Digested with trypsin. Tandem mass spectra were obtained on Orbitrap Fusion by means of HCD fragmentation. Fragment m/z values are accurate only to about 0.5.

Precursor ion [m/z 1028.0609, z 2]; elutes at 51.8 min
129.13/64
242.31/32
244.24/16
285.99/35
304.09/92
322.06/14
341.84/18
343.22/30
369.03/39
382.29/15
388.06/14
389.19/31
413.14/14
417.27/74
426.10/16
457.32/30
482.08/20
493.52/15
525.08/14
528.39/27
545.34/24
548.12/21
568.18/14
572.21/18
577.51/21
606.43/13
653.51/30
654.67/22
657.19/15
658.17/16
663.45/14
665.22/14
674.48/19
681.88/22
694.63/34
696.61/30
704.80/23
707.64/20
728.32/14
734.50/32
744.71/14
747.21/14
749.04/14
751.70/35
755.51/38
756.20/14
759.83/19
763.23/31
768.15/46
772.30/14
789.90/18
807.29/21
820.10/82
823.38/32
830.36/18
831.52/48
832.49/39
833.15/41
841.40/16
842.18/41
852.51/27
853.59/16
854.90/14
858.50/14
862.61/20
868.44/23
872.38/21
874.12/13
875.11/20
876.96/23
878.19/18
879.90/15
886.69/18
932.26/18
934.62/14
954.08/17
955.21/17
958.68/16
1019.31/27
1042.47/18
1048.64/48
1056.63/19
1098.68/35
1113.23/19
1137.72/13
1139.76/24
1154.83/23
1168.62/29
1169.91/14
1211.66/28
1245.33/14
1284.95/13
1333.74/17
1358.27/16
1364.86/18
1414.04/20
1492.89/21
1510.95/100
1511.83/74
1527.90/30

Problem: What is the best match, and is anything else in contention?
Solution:
- TSDLKPAMLVLDQDGKPVK 0.99

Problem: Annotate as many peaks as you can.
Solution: y1-18 129.13, b3 304.09, y3 343.22, b4 417.27, y5 or b5-17 528.39, b5 545.34, y11^2+ 606.43, y13^2+ 707.64, y15^2+ 820.10, y8 886.69, parent-18^2+ 1019.31, b10 1056.63, y10 1098.68, b11 1169.91, y11 1211.66, y13 1414.04, y14-18 1492.89, y14 1510.95, y14 M+1 1511.83, b14 1527.90

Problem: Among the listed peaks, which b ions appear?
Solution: b3, b4, b5, b10, b11 and b14.

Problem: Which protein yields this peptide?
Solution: DNA-directed RNA polymerase subunit beta' (rpoC, A9W8N9), residues 1074 to 1092.